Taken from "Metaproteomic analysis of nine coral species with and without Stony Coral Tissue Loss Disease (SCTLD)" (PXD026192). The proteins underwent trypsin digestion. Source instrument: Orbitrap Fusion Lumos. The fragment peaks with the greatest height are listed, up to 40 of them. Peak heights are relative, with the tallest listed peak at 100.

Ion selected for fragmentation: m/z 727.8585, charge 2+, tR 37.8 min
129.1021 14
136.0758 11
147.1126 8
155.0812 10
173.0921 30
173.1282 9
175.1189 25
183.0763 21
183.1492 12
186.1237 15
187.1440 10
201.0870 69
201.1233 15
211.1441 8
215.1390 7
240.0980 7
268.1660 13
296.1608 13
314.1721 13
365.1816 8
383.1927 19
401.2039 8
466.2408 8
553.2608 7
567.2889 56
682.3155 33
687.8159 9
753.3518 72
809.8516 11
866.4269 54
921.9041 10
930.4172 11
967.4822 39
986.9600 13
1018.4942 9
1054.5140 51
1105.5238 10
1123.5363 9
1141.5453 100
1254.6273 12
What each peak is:
ion	m/z
y1 +R	175.1189
y3 +YQ	466.2408
y4 +T	567.2889
y5 +D	682.3155
y6 +A	753.3518
y7 +L	866.4269
y8 +T	967.4822
y9 +S	1054.5140
y10 +S	1141.5453
y11 +I	1254.6273
b2 +EA	201.0870
b3 +I	314.1721
b4 +S	401.2039
y10-H2O	1123.5363
b2-H2O	183.0763
b3-H2O	296.1608
b4-H2O	383.1927
a2	173.0921
int(IS-CO)	173.1282
int(TL-CO)	187.1440
int(IS)	201.1233
int(TL)	215.1390
Y immonium	136.0758
Proposed peptides:
  EAISSTLADTYQR [99%]
Mods: none
Chemical formula: C61H99N17O24
Theoretical neutral mass: 1453.7049 Da
Share of listed intensity explained: 80%
Measured neutral mass: 1453.702 Da
Residues the ladder does not order: E1-A2, Y11-Q12